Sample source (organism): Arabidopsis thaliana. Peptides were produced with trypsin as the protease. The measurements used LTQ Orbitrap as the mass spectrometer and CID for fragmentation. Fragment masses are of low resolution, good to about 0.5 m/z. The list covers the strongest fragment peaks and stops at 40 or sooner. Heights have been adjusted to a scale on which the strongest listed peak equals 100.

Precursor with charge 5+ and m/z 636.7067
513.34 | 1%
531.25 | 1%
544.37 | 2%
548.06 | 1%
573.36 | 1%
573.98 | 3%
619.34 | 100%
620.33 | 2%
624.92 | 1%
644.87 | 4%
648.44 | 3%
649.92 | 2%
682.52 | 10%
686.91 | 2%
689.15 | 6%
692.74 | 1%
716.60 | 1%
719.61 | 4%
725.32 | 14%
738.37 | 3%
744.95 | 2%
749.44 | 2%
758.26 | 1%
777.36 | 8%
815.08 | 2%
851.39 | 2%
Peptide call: GELQYFIGVQLDGSDHVEPLQNRLS[Phospho]ER
Posterior probability: 20%
Runners-up: GELQYFIGVQLDGS[Phospho]DHVEPLQNRLSER (15%); something unlisted (65%)
These differ only in where the modification sits.
Fragment annotation (best match): 644.87 is y(16)^3+, 682.52 is y(17)^3+ or b(12)^2+, 725.32 is y(18)^3+, 738.37 is b(6)